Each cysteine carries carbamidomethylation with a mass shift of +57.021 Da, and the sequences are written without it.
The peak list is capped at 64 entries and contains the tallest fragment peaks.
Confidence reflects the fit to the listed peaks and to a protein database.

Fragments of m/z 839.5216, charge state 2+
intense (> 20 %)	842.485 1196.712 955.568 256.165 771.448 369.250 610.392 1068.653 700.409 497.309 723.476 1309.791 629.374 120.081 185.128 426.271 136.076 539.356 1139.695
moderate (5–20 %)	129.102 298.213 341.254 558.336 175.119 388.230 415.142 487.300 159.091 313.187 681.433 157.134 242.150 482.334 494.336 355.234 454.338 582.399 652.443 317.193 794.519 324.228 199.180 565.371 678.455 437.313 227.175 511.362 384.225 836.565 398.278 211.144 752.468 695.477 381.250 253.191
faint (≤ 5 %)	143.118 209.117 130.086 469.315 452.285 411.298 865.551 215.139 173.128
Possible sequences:
* ALALLGALLAAAAAVAAAR | 99%
Chemical formula: C76H136N22O20
Mass error: -0.9 ppm
Share of listed intensity explained: 76%
Backbone bonds with an ion: 16 of 18
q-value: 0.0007
Protein match: Selenoprotein N (Selenon, D3Z2R5)
Residues: 29-47
Organism: Mus musculus
Observed mass: 1677.029 Da
Interpreted peaks: 175.119 is y(1), 317.193 is y(3), 388.230 is y(4), 487.300 is y(5), 558.336 is y(6), 629.374 is y(7), 700.409 is y(8), 771.448 is y(9), 842.485 is y(10), 955.568 is y(11), 1068.653 is y(12), 1139.695 is y(13), 1196.712 is y(14), 1309.791 is y(15), 185.128 is b(2), 256.165 is b(3), 369.250 is b(4), 482.334 is b(5), 539.356 is b(6), 610.392 is b(7), 723.476 is b(8), 836.565 is b(9), 157.134 is a(2), 341.254 is a(4), 454.338 is a(5), 511.362 is a(6), 582.399 is a(7), 695.477 is a(8), 199.180 is int LL-CO, 227.175 is int LL, 242.150 is int LGA, 298.213 is int LAL, 313.187 is int AAAV, 355.234 is int ALLG, 411.298 is int LALL

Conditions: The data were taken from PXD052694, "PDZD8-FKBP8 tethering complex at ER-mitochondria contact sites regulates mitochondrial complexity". Species: Mus musculus. The sample: strain: Neuro2a; material: cells; genotype: Pdzd8-V5-TurboID knock-in; treatment: biotin; dose: 50 µM; time: 30 min; medium: DMEM complete; extract: streptavidin-enriched biotinylated peptides. The enzyme used for digestion was trypsin. Note that the instrument was Q Exactive.